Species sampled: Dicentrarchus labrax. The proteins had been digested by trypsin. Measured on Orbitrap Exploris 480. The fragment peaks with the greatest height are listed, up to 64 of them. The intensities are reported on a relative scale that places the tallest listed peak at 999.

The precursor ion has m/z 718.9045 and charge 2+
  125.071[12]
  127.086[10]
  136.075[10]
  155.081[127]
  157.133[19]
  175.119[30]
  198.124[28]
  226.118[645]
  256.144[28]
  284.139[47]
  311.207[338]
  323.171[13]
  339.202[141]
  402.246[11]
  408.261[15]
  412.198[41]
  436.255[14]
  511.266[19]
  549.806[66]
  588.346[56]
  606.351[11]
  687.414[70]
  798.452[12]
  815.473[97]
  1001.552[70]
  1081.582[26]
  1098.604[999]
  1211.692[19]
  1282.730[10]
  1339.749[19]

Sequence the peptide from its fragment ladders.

The precursor at m/z 718.9045 with charge 2+ has a neutral mass of 1435.794 Da.

Here is the y series, read from the C-terminus and starting from water plus a proton (19.018):
y1 175.119: +156.101 = R
y3 402.246: +227.127 = a gap that fits A + R, or L/I + N, or Q + V (order open)
y5 588.346: +186.100 = a gap that fits S + V (order open)
y6 687.414: +99.068 = V
y7 815.473: +128.059 = Q
y8 1001.552: +186.079 = W
y9 1098.604: +97.052 = P
y10 1211.692: +113.088 = L/I
y11 1282.730: +71.038 = A
y12 1339.749: +57.019 = G
Final y -> MH+: 97.05 = P

For the b series, read from the N-terminus and start from a proton (1.007):
b2 155.081: +154.074 = a gap that fits G + P (order open)
b3 226.118: +71.037 = A
b4 339.202: +113.084 = L/I
b5 436.255: +97.053 = P

These singly charged ions give only part of the sequence: PGALPWQV<186.100><227.127>R. Each L may be isoleucine.

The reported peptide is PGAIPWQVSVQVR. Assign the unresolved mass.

SV accounts for the 186.100 gap (calc. 186.100).
QV accounts for the 227.127 gap (calc. 227.127).
Its calculated mass is 1435.794 Da, and the precursor gives 1435.794.

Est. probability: 99%
What each peak is:
a(2): 127.086
b(2): 155.081
y(1): 175.119
a(3): 198.124
b(3): 226.118
int(PW-CO): 256.144
int(PW): 284.139
a(4): 311.207
b(4): 339.202
y(3): 402.246
a(5): 408.261
int(PWQ): 412.198
b(5): 436.255
int(PWQV): 511.266
y(9)²⁺: 549.806
y(5): 588.346
y(10)²⁺: 606.351
y(6): 687.414
y(7)-NH3: 798.452
y(7): 815.473
y(8): 1001.552
y(9)-NH3: 1081.582
y(9): 1098.604
y(10): 1211.692
y(11): 1282.730
y(12): 1339.749